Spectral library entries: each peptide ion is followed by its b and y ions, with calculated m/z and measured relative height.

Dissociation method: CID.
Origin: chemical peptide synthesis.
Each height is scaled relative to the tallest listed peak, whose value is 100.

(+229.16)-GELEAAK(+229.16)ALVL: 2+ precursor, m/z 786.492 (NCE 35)
(416.234, 7) "b2+"
(529.318, 4) "b3+"
(579.350, 23) "b7++"
(614.869, 48) "b8++"
(658.361, 14) "b4+"
(671.411, 100) "b9++"
(720.945, 94) "b10++"
(729.398, 12) "b5+"
(800.435, 4) "b6+"
(843.586, 4) "y6+"
(914.624, 7) "y7+"
(1043.666, 4) "y8+"
(1156.750, 4) "y9+"
(1157.693, 3) "b7+"
(1285.793, 2) "y10+"

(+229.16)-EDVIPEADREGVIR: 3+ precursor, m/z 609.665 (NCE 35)
(175.119, 6) "y1+"
(288.203, 3) "y2+"
(359.213, 7) "b1+"
(365.222, 100) "y6++"
(387.271, 2) "y3+"
(422.735, 3) "y7++"
(444.293, 24) "y4+"
(458.254, 66) "y8++"
(474.240, 67) "b2+"
(571.302, 19) "y10++"
(573.336, 75) "y5+"
(627.844, 24) "y11++"
(677.378, 98) "y12++"
(686.392, 77) "b4+"
(692.351, 18) "b10++"
(720.862, 7) "b11++"
(729.437, 6) "y6+"
(734.891, 26) "y13++"
(770.396, 69) "b12++"
(783.445, 2) "b5+"
(826.938, 89) "b13++"
(912.488, 31) "b6+"
(915.501, 2) "y8+"
(983.525, 1) "b7+"
(1098.552, 22) "b8+"
(1141.596, 2) "y10+"

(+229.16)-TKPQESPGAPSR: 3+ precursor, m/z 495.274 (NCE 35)
(175.119, 5) "y1+"
(230.160, 2) "b2++"
(278.686, 1) "b3++"
(292.661, 19) "y6++"
(331.218, 2) "b1+"
(336.177, 6) "y7++"
(342.716, 4) "b4++"
(359.204, 7) "y3+"
(400.698, 2) "y8++"
(407.237, 16) "b5++"
(430.241, 3) "y4+"
(450.753, 31) "b6++"
(459.313, 100) "b2+"
(464.728, 6) "y9++"
(487.262, 14) "y5+"
(513.254, 99) "y10++"
(527.790, 2) "b8++"
(563.309, 6) "b9++"
(584.315, 41) "y6+"
(611.835, 1) "b10++"
(655.351, 3) "b11++"
(671.347, 13) "y7+"
(684.424, 2) "b4+"
(800.390, 7) "y8+"
(813.467, 2) "b5+"
(900.499, 4) "b6+"

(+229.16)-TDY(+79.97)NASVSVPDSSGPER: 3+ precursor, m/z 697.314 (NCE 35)
(401.214, 2) "y3+"
(422.693, 18) "y8++"
(446.245, 2) "b2+"
(458.236, 7) "y4+"
(472.228, 8) "y9++"
(515.744, 3) "y10++"
(545.268, 5) "y5+"
(565.278, 36) "y11++"
(608.794, 4) "y12++"
(632.300, 6) "y6+"
(644.312, 10) "y13++"
(689.274, 11) "b3+"
(747.327, 2) "y7+"
(803.317, 2) "b4+"
(822.849, 2) "y15++"
(844.380, 100) "y8+"
(874.355, 3) "b5+"
(880.362, 2) "y16++"
(943.448, 9) "y9+"
(961.387, 4) "b6+"
(1030.480, 7) "y10+"
(1060.455, 3) "b7+"
(1129.548, 8) "y11+"
(1147.487, 1) "b8+"
(1246.555, 7) "b9+"

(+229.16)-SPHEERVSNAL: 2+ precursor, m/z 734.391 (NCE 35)
(317.202, 44) "b1+"
(405.203, 5) "b5++"
(414.255, 4) "b2+"
(459.238, 1) "y8++"
(483.254, 23) "b6++"
(503.282, 3) "y5+"
(527.767, 5) "y9++"
(532.788, 12) "b7++"
(551.314, 26) "b3+"
(576.294, 14) "y10++"
(633.325, 45) "b9++"
(659.383, 37) "y6+"
(668.844, 44) "b10++"
(680.357, 70) "b4+"
(788.426, 76) "y7+"
(809.399, 21) "b5+"
(917.469, 16) "y8+"
(965.500, 2) "b6+"
(1054.528, 10) "y9+"
(1064.569, 1) "b7+"
(1151.580, 100) "y10+"

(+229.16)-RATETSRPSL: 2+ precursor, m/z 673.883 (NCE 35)
(316.187, 9) "y3+"
(330.687, 1) "y6++"
(386.271, 16) "b1+"
(394.727, 3) "b5++"
(438.243, 1) "b6++"
(445.733, 4) "y8++"
(457.308, 3) "b2+"
(472.288, 7) "y4+"
(481.251, 3) "y9++"
(516.293, 100) "b7++"
(558.356, 9) "b3+"
(559.320, 10) "y5+"
(564.820, 12) "b8++"
(608.336, 59) "b9++"
(687.399, 23) "b4+"
(788.446, 3) "b5+"
(789.410, 3) "y7+"
(875.478, 6) "b6+"
(890.458, 6) "y8+"
(961.495, 30) "y9+"
(1031.579, 4) "b7+"

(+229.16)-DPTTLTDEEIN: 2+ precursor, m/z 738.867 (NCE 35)
(246.145, 5) "y2+"
(345.197, 16) "b1+"
(375.187, 5) "y3+"
(442.250, 90) "b2+"
(504.230, 5) "y4+"
(543.298, 18) "b3+"
(619.257, 18) "y5+"
(644.345, 32) "b4+"
(720.305, 100) "y6+"
(757.429, 39) "b5+"
(833.389, 11) "y7+"
(858.477, 24) "b6+"
(934.436, 11) "y8+"
(973.504, 13) "b7+"
(1102.547, 8) "b8+"
(1132.537, 11) "y10+"
(1231.589, 39) "b9+"
(1344.673, 5) "b10+"

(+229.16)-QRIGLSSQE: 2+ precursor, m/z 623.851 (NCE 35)
(276.119, 5) "y2+"
(342.721, 4) "b4++"
(358.229, 8) "b1+"
(363.151, 3) "y3+"
(399.263, 8) "b5++"
(442.779, 11) "b6++"
(445.241, 2) "y8++"
(450.183, 4) "y4+"
(486.295, 41) "b7++"
(514.330, 17) "b2+"
(550.325, 100) "b8++"
(563.267, 2) "y5+"
(684.435, 4) "b4+"
(733.373, 5) "y7+"
(797.519, 9) "b5+"
(884.552, 6) "b6+"
(889.474, 11) "y8+"
(971.584, 8) "b7+"
(1099.642, 2) "b8+"

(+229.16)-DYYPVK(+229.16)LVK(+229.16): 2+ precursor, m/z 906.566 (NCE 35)
(345.197, 14) "b1+"
(376.276, 16) "y1+"
(473.347, 3) "y4++"
(475.344, 8) "y2+"
(508.260, 19) "b2+"
(571.407, 34) "y6++"
(588.428, 10) "y3+"
(612.855, 8) "b6++"
(652.939, 11) "y7++"
(669.397, 10) "b7++"
(671.324, 33) "b3+"
(718.931, 12) "b8++"
(734.471, 100) "y8++"
(768.377, 2) "b4+"
(867.445, 8) "b5+"
(945.686, 11) "y4+"
(1044.755, 3) "y5+"
(1141.807, 60) "y6+"
(1224.703, 11) "b6+"
(1304.871, 13) "y7+"
(1337.787, 10) "b7+"
(1436.855, 18) "b8+"
(1467.934, 12) "y8+"

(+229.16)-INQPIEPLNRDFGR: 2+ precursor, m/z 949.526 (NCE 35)
(343.254, 6) "b1+"
(379.209, 55) "y3+"
(457.297, 10) "b2+"
(494.236, 10) "y4+"
(585.356, 26) "b3+"
(657.352, 3) "y11++"
(682.409, 3) "b4+"
(702.912, 3) "b10++"
(760.425, 19) "b11++"
(778.402, 6) "y13++"
(795.493, 13) "b5+"
(833.959, 3) "b12++"
(862.470, 19) "b13++"
(877.464, 6) "y7+"
(924.535, 90) "b6+"
(974.517, 48) "y8+"
(1134.672, 6) "b8+"
(1248.715, 3) "b9+"
(1313.696, 10) "y11+"
(1404.816, 10) "b10+"
(1519.843, 100) "b11+"
(1555.798, 3) "y13+"
(1723.933, 10) "b13+"

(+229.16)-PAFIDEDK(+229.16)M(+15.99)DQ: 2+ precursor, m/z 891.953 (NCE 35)
(398.260, 6) "b2+"
(545.328, 17) "b3+"
(658.413, 6) "b4+"
(687.887, 6) "b8++"
(761.405, 6) "b9++"
(766.397, 17) "y4+"
(773.440, 39) "b5+"
(818.918, 100) "b10++"
(902.482, 6) "b6+"
(1010.466, 17) "y6+"
(1017.509, 33) "b7+"